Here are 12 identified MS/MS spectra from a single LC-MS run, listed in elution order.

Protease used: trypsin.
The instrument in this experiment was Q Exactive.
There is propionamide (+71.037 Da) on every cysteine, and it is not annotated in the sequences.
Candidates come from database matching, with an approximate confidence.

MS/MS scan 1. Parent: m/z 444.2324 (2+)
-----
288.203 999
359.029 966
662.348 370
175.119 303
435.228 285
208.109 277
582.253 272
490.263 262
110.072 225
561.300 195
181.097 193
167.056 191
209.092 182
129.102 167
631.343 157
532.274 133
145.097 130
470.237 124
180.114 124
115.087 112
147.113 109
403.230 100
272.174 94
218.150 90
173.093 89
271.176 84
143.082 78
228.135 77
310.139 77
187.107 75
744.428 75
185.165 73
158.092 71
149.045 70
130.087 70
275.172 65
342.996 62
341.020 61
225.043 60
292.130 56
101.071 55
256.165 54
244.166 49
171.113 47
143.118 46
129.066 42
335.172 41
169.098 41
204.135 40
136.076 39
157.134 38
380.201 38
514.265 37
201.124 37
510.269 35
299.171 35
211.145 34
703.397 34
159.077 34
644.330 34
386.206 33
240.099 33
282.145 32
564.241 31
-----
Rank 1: QPTASDLR
How sure: 0.99
Not ruled out: none found
Theoretical neutral mass: 886.4508 Da | Mass error: -0.7 ppm | Intensity explained: 48% | Measured neutral mass: 886.450 Da
Peaks accounted for: {"y1 +R": 175.119, "y2 +L": 288.203, "y3 +D": 403.230, "y4 +S": 490.263, "y5 +A": 561.300, "y6 +T": 662.348, "y7^2 +P": 380.201, "y1-17": 158.092, "y2-17": 271.176, "y3-17": 386.206, "b2-18": 208.109, "b2-17": 209.092, "b3-17": 310.139, "b6-18": 582.253, "a1": 101.071, "a3": 299.171, "p-18^2": 435.228, "int TA-28": 145.097, "int AS": 159.077, "int TA": 173.093}
Likely co-fragmented peptide: AALVEQAGK/2 at m/z 443.75, with b2 143.082, y1 147.113, y2 204.135, b3 256.165, y3 275.172, y5 532.274, y6 631.343, y7 744.428

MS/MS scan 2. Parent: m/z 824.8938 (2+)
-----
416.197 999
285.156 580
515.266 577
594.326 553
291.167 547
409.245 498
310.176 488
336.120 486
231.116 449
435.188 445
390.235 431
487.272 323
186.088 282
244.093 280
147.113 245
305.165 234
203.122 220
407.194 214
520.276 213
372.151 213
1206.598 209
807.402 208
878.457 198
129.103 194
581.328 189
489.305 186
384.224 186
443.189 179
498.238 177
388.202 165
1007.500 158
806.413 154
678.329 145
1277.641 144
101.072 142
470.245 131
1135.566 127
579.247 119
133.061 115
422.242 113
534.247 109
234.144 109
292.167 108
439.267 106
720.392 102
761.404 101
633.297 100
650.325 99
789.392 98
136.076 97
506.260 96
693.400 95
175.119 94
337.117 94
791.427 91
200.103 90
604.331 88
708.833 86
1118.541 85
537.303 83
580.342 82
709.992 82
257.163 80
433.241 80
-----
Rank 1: DQQAAQESASLSSQAK
How sure: 0.99
Not ruled out: none found
Theoretical neutral mass: 1647.7700 Da | Mass error: +1.8 ppm | Intensity explained: 19% | Measured neutral mass: 1647.773 Da
Peaks accounted for: {"y1 +K": 147.113, "y4 +SQA": 433.241, "y5 +S": 520.276, "y7 +SL": 720.392, "y8 +A": 791.427, "y9 +S": 878.457, "y10 +E": 1007.500, "y11 +Q": 1135.566, "y12 +A": 1206.598, "y13 +A": 1277.641, "b2 +DQ": 244.093, "b3 +Q": 372.151, "b4 +A": 443.189, "y1-18": 129.103, "y11-17": 1118.541, "imm. Q": 101.072}

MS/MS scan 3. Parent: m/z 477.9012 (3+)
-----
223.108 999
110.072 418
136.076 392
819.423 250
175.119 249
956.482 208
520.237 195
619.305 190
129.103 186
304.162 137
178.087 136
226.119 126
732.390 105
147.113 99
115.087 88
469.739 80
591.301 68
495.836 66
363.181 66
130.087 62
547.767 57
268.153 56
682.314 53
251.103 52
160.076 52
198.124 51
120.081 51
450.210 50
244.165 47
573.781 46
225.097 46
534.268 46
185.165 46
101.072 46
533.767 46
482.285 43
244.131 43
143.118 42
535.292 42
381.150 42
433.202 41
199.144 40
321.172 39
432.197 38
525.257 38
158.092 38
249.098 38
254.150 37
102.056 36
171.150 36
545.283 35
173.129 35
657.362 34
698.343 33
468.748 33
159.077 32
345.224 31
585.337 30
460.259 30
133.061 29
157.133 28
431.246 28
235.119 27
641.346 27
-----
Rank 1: SYPQHSIVSEER
How sure: 0.99
Not ruled out: none found
Theoretical neutral mass: 1430.6790 Da | Mass error: +1.9 ppm | Intensity explained: 67% | Measured neutral mass: 1430.682 Da
Peaks accounted for: {"y1 +R": 175.119, "y2 +E": 304.162, "y3 +E": 433.202, "y4 +S": 520.237, "y5 +V": 619.305, "y6 +I": 732.390, "y7 +S": 819.423, "y8 +H": 956.482, "y10^2 +PQ": 591.301, "b2 +SY": 251.103, "y1-17": 158.092, "y8-18^2": 469.739, "y9-18^2": 533.767, "a2": 223.108, "int PQ-28": 198.124, "int HS": 225.097, "int PQ": 226.119, "int PQH": 363.181, "int PQHS": 450.210, "imm. Q": 101.072, "imm. E": 102.056, "imm. H": 110.072, "imm. Y": 136.076, "y9-18^2 isotope": 534.268}

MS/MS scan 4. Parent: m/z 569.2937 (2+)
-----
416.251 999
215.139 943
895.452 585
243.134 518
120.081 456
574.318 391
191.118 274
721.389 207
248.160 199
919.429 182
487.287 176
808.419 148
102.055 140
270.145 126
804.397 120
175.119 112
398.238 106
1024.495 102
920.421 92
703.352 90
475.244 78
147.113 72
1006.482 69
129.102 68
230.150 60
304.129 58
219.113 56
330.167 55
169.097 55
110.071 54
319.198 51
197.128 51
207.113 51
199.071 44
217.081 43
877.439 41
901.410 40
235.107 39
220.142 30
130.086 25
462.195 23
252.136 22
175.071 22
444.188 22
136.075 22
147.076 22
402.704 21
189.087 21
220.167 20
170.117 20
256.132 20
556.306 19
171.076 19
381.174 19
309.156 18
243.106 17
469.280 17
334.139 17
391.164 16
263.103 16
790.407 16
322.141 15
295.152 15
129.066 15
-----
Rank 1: LESSFSAPATK
How sure: 0.99
Not ruled out: none found
Theoretical neutral mass: 1136.5714 Da | Mass error: +1.3 ppm | Intensity explained: 80% | Measured neutral mass: 1136.573 Da
Peaks accounted for: {"y1 +K": 147.113, "y2 +T": 248.160, "y3 +A": 319.198, "y4 +P": 416.251, "y5 +A": 487.287, "y6 +S": 574.318, "y7 +F": 721.389, "y8 +S": 808.419, "y9 +S": 895.452, "y10 +E": 1024.495, "b2 +LE": 243.134, "b3 +S": 330.167, "y1-18": 129.102, "y1-17": 130.086, "y2-18": 230.150, "y4-18": 398.238, "y5-18": 469.280, "y6-18": 556.306, "y8-18": 790.407, "y9-18": 877.439, "y10-18": 1006.482, "a2": 215.139, "int SS-28": 147.076, "int AP": 169.097, "int SS": 175.071, "int ES-28": 189.087, "int ES-18": 199.071, "int SF-28": 207.113, "int ES": 217.081, "int SF": 235.107, "int PAT-18": 252.136, "int SAP": 256.132, "int PAT": 270.145, "int SSF-18": 304.129, "int SSF": 322.141, "imm. E": 102.055, "imm. F": 120.081}
Likely co-fragmented peptide: AFDTEVYHR/2 at m/z 569.27, with y1 175.119, b2 219.113, b3 334.139, y3 475.244, y5 703.352, y6 804.397, y7 919.429

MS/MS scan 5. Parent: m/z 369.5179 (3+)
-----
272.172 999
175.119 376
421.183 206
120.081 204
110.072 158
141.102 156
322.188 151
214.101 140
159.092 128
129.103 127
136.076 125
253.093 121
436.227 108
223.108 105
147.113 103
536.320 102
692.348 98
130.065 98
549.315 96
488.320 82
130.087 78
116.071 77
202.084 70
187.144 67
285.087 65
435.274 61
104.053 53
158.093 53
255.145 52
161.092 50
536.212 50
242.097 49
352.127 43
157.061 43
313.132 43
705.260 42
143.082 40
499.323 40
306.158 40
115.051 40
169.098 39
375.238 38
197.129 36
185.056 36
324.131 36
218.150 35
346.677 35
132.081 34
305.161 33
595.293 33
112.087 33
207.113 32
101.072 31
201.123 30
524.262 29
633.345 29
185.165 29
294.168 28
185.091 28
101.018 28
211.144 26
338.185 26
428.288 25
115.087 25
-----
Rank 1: IWDPAHDPR
How sure: 0.99
Not ruled out: none found
Theoretical neutral mass: 1105.5305 Da | Mass error: +1.2 ppm | Intensity explained: 41% | Measured neutral mass: 1105.532 Da
Peaks accounted for: {"y1 +R": 175.119, "y2 +P": 272.172, "y4 +HD": 524.262, "y5 +A": 595.293, "y6 +P": 692.348, "y6^2": 346.677, "y1-17": 158.093, "y2-17": 255.145, "int PAH": 306.158, "int AHD": 324.131, "int DPAH": 421.183, "imm. H": 110.072, "imm. R-17": 112.087, "imm. W": 159.092}

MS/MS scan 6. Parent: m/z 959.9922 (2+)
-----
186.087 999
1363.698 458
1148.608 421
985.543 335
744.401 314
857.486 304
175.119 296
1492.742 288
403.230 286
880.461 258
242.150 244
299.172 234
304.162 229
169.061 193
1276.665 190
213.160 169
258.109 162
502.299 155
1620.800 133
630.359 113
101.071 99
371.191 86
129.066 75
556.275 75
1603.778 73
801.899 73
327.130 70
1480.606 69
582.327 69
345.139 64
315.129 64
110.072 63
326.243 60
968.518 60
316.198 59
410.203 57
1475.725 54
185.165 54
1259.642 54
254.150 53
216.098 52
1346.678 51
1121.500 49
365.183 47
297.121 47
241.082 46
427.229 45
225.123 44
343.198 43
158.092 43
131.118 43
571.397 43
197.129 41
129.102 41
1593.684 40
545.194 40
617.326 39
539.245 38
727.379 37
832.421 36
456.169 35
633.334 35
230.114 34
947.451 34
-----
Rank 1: GQIQESQYQLNQVVER
How sure: 0.90
Not ruled out: none found
Theoretical neutral mass: 1917.9545 Da | Mass error: +8.0 ppm | Intensity explained: 79% | Measured neutral mass: 1917.970 Da
Peaks accounted for: {"y1 +R": 175.119, "y2 +E": 304.162, "y3 +V": 403.230, "y4 +V": 502.299, "y5 +Q": 630.359, "y6 +N": 744.401, "y7 +L": 857.486, "y8 +Q": 985.543, "y9 +Y": 1148.608, "y10 +Q": 1276.665, "y11 +S": 1363.698, "y12 +E": 1492.742, "y13 +Q": 1620.800, "b2 +GQ": 186.087, "b3 +I": 299.172, "b4 +Q": 427.229, "b5 +E": 556.275, "y6-17": 727.379, "y8-17": 968.518, "y10-17": 1259.642, "y11-17": 1346.678, "y12-17": 1475.725, "y13-17": 1603.778, "y13-18^2": 801.899, "b2-17": 169.061, "b4-17": 410.203, "b5-17": 539.245, "a2": 158.092, "int SQ": 216.098, "int QE-28": 230.114, "int QI": 242.150, "int QE": 258.109, "int QES-18": 327.130, "int QES": 345.139, "int IQE": 371.191, "imm. Q": 101.071}

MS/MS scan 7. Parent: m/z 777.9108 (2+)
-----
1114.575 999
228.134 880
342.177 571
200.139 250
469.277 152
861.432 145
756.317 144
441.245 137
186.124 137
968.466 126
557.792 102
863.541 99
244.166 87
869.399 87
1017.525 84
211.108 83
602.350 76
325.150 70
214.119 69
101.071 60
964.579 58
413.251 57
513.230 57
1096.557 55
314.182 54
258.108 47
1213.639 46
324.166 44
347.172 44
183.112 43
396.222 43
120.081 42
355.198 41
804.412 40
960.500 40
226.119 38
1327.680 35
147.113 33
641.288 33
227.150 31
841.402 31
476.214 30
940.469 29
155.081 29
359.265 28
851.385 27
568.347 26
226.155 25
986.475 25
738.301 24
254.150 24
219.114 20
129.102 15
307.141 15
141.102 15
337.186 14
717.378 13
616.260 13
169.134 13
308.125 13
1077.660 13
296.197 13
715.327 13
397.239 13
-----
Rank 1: NLNVPGVGSDQDLVK
How sure: 0.99
Not ruled out: none found
Theoretical neutral mass: 1553.8049 Da | Mass error: +1.4 ppm | Intensity explained: 74% | Measured neutral mass: 1553.807 Da
Peaks accounted for: {"y1 +K": 147.113, "y3 +LV": 359.265, "y5 +QD": 602.350, "y6 +D": 717.378, "y7 +S": 804.412, "y8 +G": 861.432, "y9 +V": 960.500, "y10 +G": 1017.525, "y11 +P": 1114.575, "y11^2": 557.792, "y12 +V": 1213.639, "y13 +N": 1327.680, "b2 +NL": 228.134, "b3 +N": 342.177, "b4 +V": 441.245, "y1-18": 129.102, "y11-18": 1096.557, "b2-17": 211.108, "b3-18": 324.166, "b3-17": 325.150, "a2": 200.139, "a3": 314.182, "a4": 413.251, "int PG": 155.081, "int NV-28": 186.124, "int NV": 214.119, "int VPG": 254.150, "int PGVGSD": 513.230, "imm. Q": 101.071}

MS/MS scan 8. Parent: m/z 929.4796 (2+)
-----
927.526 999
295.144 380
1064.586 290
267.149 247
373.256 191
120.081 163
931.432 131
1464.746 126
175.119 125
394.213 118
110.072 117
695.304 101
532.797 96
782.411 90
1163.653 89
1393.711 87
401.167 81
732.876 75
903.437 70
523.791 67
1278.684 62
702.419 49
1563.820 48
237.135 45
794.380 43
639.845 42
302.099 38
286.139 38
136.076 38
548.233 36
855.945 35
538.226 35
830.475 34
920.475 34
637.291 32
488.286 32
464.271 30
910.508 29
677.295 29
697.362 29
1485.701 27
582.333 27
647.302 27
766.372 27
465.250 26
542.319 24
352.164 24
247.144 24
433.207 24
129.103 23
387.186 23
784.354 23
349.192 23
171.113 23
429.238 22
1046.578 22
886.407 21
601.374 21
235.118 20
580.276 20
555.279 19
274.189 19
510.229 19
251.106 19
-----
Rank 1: FFVADDVHPQTLDVVR
How sure: 0.99
Not ruled out: none found
Theoretical neutral mass: 1856.9421 Da | Mass error: +1.4 ppm | Intensity explained: 92% | Measured neutral mass: 1856.945 Da
Peaks accounted for: {"y1 +R": 175.119, "y2 +V": 274.189, "y3 +V": 373.256, "y4 +D": 488.286, "y6 +TL": 702.419, "y7 +Q": 830.475, "y8 +P": 927.526, "y8^2": 464.271, "y9 +H": 1064.586, "y9^2": 532.797, "y10 +V": 1163.653, "y10^2": 582.333, "y11 +D": 1278.684, "y11^2": 639.845, "y12 +D": 1393.711, "y12^2": 697.362, "y13 +A": 1464.746, "y13^2": 732.876, "y14 +V": 1563.820, "y14^2": 782.411, "y15^2 +F": 855.945, "b2 +FF": 295.144, "b3 +V": 394.213, "b4 +A": 465.250, "b5 +D": 580.276, "b6 +D": 695.304, "b7 +V": 794.380, "b8 +H": 931.432, "b13": 1485.701, "y8-17": 910.508, "y9-18": 1046.578, "y9-18^2": 523.791, "b6-18": 677.295, "a2": 267.149, "a8": 903.437, "p-18^2": 920.475, "int VA": 171.113, "int HP": 235.118, "int VH": 237.135, "int FV": 247.144, "int VAD": 286.139, "int ADD": 302.099, "int DVH": 352.164, "int VADD": 401.167, "int TLDV": 429.238, "int FVAD": 433.207, "int PQTLD": 555.279, "imm. H": 110.072, "imm. F": 120.081}

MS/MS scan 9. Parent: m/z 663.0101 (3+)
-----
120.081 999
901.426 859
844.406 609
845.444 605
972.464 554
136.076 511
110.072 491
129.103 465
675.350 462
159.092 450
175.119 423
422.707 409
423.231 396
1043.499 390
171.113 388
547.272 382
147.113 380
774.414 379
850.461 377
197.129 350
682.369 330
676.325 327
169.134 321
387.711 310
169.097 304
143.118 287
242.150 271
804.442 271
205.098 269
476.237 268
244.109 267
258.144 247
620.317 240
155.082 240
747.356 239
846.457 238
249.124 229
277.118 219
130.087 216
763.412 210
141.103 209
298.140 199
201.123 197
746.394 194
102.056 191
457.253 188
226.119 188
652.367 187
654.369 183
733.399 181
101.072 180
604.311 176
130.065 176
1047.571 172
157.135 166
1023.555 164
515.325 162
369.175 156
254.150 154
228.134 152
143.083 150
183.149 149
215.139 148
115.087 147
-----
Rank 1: FGVSAAAAVAVAAGPAEAAEEK
How sure: 0.99
Not ruled out: none found
Theoretical neutral mass: 1986.0058 Da | Mass error: +1.3 ppm | Intensity explained: 57% | Measured neutral mass: 1986.008 Da
Peaks accounted for: {"y1 +K": 147.113, "y4 +AEE": 476.237, "y5 +A": 547.272, "y6 +E": 676.325, "y7 +A": 747.356, "y8 +P": 844.406, "y8^2": 422.707, "y9 +G": 901.426, "y10 +A": 972.464, "y11 +A": 1043.499, "b2 +FG": 205.098, "b7": 604.311, "b8 +A": 675.350, "b9 +V": 774.414, "b10 +A": 845.444, "y1-18": 129.103, "y1-17": 130.087, "y2-18": 258.144, "int AA-28": 115.087, "int PA-28": 141.103, "int AA": 143.083, "int AV-28": 143.118, "int GP": 155.082, "int PA": 169.097, "int AV": 171.113, "int AGP": 226.119, "int AAV": 242.150, "int PAE": 298.140, "int PAEA": 369.175, "imm. E": 102.056, "imm. F": 120.081}

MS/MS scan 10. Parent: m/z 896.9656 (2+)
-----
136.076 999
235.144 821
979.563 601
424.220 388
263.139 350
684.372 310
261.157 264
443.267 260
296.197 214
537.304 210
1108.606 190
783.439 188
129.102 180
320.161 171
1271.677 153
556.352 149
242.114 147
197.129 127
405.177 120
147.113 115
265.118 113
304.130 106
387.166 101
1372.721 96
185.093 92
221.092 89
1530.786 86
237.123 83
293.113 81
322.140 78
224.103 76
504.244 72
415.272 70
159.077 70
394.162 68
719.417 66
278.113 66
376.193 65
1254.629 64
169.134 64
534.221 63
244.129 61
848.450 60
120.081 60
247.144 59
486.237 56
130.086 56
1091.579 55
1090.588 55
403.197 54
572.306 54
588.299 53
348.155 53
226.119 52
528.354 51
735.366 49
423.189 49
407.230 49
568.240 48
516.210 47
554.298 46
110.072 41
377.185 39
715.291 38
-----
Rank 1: VYGTTYEPVVFIYNK
How sure: 0.99
Not ruled out: none found
Theoretical neutral mass: 1791.9083 Da | Mass error: +4.6 ppm | Intensity explained: 83% | Measured neutral mass: 1791.917 Da
Peaks accounted for: {"y1 +K": 147.113, "y2 +N": 261.157, "y3 +Y": 424.220, "y4 +I": 537.304, "y5 +F": 684.372, "y6 +V": 783.439, "y8 +PV": 979.563, "y9 +E": 1108.606, "y10 +Y": 1271.677, "y11 +T": 1372.721, "y13 +GT": 1530.786, "b2 +VY": 263.139, "b3 +G": 320.161, "y1-18": 129.102, "y1-17": 130.086, "y2-17": 244.129, "y9-18": 1090.588, "y9-17": 1091.579, "b4-18": 403.197, "b5-18": 504.244, "a2": 235.144, "int GT": 159.077, "int PV-28": 169.134, "int PV": 197.129, "int YG": 221.092, "int TY-28": 237.123, "int VF": 247.144, "int TY": 265.118, "int YN": 278.113, "int YE": 293.113, "int PVV": 296.197, "int YGT-18": 304.130, "int YGT": 322.140, "int TYE": 394.162, "int YGTT": 423.189, "int PVVF": 443.267, "int PVVFI": 556.352, "int PVVFIY": 719.417, "imm. F": 120.081, "imm. Y": 136.076}

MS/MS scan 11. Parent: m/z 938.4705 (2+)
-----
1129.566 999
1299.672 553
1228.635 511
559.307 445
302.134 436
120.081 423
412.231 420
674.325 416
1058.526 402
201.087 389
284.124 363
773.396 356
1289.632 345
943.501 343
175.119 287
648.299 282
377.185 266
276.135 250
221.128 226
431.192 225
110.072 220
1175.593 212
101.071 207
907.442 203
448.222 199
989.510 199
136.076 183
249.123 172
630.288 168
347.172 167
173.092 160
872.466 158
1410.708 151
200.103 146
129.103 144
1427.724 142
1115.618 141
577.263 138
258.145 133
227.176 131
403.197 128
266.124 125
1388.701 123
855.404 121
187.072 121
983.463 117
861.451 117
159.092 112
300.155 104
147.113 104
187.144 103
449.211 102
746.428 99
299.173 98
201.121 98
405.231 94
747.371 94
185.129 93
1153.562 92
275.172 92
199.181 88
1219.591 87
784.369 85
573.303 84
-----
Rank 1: AETFQAVADAVVDFHQK
How sure: 0.99
Not ruled out: none found
Theoretical neutral mass: 1874.9163 Da | Mass error: +5.4 ppm | Intensity explained: 70% | Measured neutral mass: 1874.926 Da
Peaks accounted for: {"y1 +K": 147.113, "y2 +Q": 275.172, "y3 +H": 412.231, "y5 +DF": 674.325, "y6 +V": 773.396, "y7 +V": 872.466, "y8 +A": 943.501, "y9 +D": 1058.526, "y10 +A": 1129.566, "y11 +V": 1228.635, "y12 +A": 1299.672, "y13 +Q": 1427.724, "b2 +AE": 201.087, "b3 +T": 302.134, "b5 +FQ": 577.263, "b6 +A": 648.299, "b7 +V": 747.371, "y1-18": 129.103, "y2-17": 258.145, "y13-17": 1410.708, "b3-18": 284.124, "b4-18": 431.192, "b6-18": 630.288, "a2": 173.092, "int QA": 200.103, "int TF-28": 221.128, "int TF": 249.123, "int HQ": 266.124, "int FQ": 276.135, "int QAV": 299.173, "int FQA": 347.172, "int TFQ": 377.185, "int TFQA": 448.222, "imm. Q": 101.071, "imm. H": 110.072, "imm. F": 120.081}
Likely co-fragmented peptide: DANSTVNWQDEVLMVR/2 at m/z 938.94, with y1 175.119, b2 187.072, y3 405.231, y6 746.428, y7 861.451, y8 989.510, y9 1175.593, y10 1289.632, y11 1388.701

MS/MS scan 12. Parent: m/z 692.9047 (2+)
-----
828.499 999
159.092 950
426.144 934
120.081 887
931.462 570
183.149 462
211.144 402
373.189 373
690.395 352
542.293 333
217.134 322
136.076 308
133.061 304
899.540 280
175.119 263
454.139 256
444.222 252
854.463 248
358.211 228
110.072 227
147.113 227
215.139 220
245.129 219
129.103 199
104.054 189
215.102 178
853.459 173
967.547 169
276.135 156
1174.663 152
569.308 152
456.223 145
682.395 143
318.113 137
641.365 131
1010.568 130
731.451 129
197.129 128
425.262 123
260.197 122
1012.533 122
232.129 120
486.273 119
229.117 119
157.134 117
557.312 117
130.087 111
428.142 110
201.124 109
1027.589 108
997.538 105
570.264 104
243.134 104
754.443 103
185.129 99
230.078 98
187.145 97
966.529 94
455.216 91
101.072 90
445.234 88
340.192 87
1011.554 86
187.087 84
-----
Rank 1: LPFQAPPFNLIK
How sure: 0.99
Not ruled out: none found
Theoretical neutral mass: 1383.7915 Da | Mass error: +2.4 ppm | Intensity explained: 41% | Measured neutral mass: 1383.795 Da
Peaks accounted for: {"y1 +K": 147.113, "y2 +I": 260.197, "y6": 731.451, "y7 +P": 828.499, "y8 +A": 899.540, "y9 +Q": 1027.589, "y10 +F": 1174.663, "b2 +LP": 211.144, "b3 +F": 358.211, "b4 +Q": 486.273, "b5 +A": 557.312, "b9": 1012.533, "y1-18": 129.103, "y1-17": 130.087, "y9-17": 1010.568, "a2": 183.149, "int PFQ": 373.189, "int PFQA": 444.222, "int PPFN": 456.223, "int PPFNL": 569.308, "int PPFNLI": 682.395, "imm. Q": 101.072, "imm. F": 120.081}